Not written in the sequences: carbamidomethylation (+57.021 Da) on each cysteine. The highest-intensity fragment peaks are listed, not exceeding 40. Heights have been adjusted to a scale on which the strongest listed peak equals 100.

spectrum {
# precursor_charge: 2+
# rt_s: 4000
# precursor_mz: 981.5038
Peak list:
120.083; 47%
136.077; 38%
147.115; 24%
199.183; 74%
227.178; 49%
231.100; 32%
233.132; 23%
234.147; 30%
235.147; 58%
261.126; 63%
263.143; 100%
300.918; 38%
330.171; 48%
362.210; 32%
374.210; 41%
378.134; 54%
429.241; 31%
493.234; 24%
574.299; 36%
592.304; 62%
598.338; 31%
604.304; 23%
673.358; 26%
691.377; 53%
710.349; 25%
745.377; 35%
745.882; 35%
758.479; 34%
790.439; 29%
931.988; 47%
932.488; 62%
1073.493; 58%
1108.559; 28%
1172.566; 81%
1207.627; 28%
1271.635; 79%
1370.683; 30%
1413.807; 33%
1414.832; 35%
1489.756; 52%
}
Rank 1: VYVTEVVVDTFSM[Oxidation]LESK
Assignment confidence: 0.99
PTMs: oxidation on M13; Chemical formula: C88H140N18O30S; Precursor mass error: +11.6 ppm; Matched intensity: 56%; Backbone bonds with an ion: 9 of 16; Protein match: Single-stranded DNA-binding protein (ssb, A0AAW9KC82); Residues: 90-106; Protein's organism: Carnobacterium maltaromaticum; Stretches of unproven order: V1-Y2, T4-E5, D9-F11, S12-E15
Fragment ions: 147.115 [y1], 234.147 [y2], 710.349 [y6], 1073.493 [y9], 1172.566 [y10], 1271.635 [y11], 263.143 [b2], 362.210 [b3], 592.304 [b5], 691.377 [b6], 790.439 [b7], 1108.559 [y10-CH4SO], 1207.627 [y11-CH4SO], 574.299 [b5-H2O], 673.358 [b6-H2O], 235.147 [a2], 231.100 [int TE], 330.171 [int VTE], 429.241 [int VTEV], 493.234 [int YVTE], 120.083 [imm(F)], 136.077 [imm(Y)]

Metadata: Sample details: material: bacterial cells; medium: meat simulation medium; time: exponential growth phase. enzyme=trypsin. Run on Q Exactive HF-X, fragmented with HCD.